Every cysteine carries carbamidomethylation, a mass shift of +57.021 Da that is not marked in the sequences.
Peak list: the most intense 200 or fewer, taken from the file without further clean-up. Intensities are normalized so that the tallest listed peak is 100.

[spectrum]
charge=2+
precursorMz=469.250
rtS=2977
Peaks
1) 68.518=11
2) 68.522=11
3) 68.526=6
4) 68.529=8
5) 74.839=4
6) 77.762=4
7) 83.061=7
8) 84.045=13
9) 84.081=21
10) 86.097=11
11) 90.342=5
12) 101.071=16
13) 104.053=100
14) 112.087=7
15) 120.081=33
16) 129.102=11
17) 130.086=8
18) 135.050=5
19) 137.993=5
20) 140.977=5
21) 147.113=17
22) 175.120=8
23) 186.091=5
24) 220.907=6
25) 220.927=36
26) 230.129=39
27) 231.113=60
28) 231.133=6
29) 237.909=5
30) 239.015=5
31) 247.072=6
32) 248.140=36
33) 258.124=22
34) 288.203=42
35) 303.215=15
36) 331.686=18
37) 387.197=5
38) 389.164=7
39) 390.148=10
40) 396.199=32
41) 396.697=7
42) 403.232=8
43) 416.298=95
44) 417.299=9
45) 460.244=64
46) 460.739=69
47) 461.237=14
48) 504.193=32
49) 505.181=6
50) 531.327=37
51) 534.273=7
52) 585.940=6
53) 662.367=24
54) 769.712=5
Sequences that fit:
- QFMDIRK (near certain, 98%)
Modifications: none | Formula: C41H68N12O11S | Calculated monoisotopic mass: 936.4851 Da | Explained intensity: 70% | Protein: 60S acidic ribosomal protein P0 (CHLRE_12g520500v5, A8J5Z0) | Position in protein: 40-46 | Taxon: Chlamydomonas reinhardtii | Measured neutral mass: 936.485 Da | Order taken from the database: Q1-F2
Fragment matches: imm. M 104.053 | y3 416.298 | precursor-17^2 460.739 | precursor-18^2 460.244 | y4 531.327 | a2 248.140 | imm. F 120.081 | b6^2 396.199 | b4-18 504.193 | y5 662.367 | b2-18 258.124 | imm. K-17 84.081 | y5^2 331.686 | y1 147.113 | a1 101.071 | y2 303.215 | precursor-17^2 13C 461.237 | imm. Q-17 84.045 | y1-18 129.102 | imm. L/I 86.097 | b3-17 390.148 | y3 13C 417.299 | y1-17 130.086 | imm. R-17 112.087 | b3-18 389.164 | b6^2 13C 396.697 | b4-17 505.181

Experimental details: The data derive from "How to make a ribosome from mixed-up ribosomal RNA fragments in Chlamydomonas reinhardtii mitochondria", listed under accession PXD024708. The sample material stems from Chlamydomonas reinhardtii. Proteins were cut into peptides with trypsin. For these measurements the instrument was Q Exactive.